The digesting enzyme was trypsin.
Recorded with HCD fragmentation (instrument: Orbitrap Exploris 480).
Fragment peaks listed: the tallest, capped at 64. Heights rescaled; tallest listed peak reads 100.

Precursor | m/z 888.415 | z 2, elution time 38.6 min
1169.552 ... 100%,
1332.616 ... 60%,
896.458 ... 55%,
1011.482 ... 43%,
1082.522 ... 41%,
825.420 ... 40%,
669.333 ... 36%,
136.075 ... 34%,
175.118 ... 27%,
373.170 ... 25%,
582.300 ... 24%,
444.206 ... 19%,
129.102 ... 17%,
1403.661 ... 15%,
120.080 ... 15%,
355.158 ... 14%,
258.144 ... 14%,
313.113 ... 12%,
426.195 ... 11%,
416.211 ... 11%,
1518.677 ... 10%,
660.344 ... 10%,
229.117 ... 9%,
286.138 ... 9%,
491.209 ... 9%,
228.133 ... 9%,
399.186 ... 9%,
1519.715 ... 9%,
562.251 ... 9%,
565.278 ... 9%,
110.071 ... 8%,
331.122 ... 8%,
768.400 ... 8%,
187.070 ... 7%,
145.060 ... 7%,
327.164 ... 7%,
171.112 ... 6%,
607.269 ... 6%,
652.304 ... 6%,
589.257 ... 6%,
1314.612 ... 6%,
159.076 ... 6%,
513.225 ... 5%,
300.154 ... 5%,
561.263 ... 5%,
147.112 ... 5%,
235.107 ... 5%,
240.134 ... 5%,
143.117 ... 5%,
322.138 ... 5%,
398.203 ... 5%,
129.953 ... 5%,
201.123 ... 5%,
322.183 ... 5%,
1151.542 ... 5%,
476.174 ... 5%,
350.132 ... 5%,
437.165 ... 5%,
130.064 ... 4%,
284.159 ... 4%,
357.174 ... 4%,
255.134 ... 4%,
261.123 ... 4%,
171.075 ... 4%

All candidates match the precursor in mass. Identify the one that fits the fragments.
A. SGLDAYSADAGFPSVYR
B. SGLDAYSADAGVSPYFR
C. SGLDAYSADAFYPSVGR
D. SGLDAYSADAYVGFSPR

Answer: B

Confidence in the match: very strong
Assigned peaks:
y1 175.118
y2 322.183
y4 582.300
y5 669.333
y6 768.400
y7 825.420
y8 896.458
y9 1011.482
y10 1082.522
y11 1169.552
y12 1332.616
y13 1403.661
y14 1518.677
b2 145.060
b3 258.144
b4 373.170
b5 444.206
b6 607.269
y4-17 565.278
y5-17 652.304
y11-18 1151.542
y12-18 1314.612
b3-18 240.134
b4-18 355.158
b5-18 426.195
b6-18 589.257
a5 416.211
int(GL-28) 143.117
int(SA) 159.076
int(GL) 171.112
int(DA) 187.070
int(LD-28) 201.123
int(AGV) 228.133
int(LD) 229.117
int(AY) 235.107
int(PY) 261.123
int(VSP) 284.159
int(GLD) 286.138
int(LDA) 300.154
int(AYS) 322.138
int(DAY) 350.132
int(GLDA) 357.174
int(DAYS) 437.165
imm(F) 120.080
imm(Y) 136.075